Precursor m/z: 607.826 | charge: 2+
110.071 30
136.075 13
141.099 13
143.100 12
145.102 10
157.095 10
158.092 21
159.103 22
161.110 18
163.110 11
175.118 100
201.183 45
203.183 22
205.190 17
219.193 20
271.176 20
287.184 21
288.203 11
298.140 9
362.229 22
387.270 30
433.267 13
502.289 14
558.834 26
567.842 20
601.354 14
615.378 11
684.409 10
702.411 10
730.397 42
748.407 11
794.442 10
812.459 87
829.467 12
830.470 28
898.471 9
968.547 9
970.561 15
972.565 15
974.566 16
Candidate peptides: {"[iTRAQ8plex]-GAS[Phospho]VEVLR": 0.99}
Theoretical neutral mass: 1213.6375 Da | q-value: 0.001 | Taxon: Phaeodactylum tricornutum | Observed mass: 1213.637 Da | Order not fixed by the main ion series: V4-E5
Interpreted peaks:
175.12 y1
730.40 b5-98
387.27 y3
558.83 precursor-98(2+)
362.23 b1
158.09 y1-17
271.18 y2-17
601.35 b4-98
502.29 b3-98
433.27 b2
829.47 b6-98
288.20 y2
615.38 y5
684.41 y6-98

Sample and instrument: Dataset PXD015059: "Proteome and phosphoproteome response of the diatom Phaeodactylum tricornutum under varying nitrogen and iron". In terms of species, the sample is from Phaeodactylum tricornutum. The diatom Phaeodactylum tricornutum was grown under varying iron levels over a diel cycle, or under short-term nitrogen changes with different nitrogen sources. The proteome and phosphoproteome were profiled with iTRAQ labelling to find phosphorylation changes tied to nutrient status. Conditions of this sample: material: cells. Digestion was done with trypsin. Data were collected on LTQ Orbitrap Velos.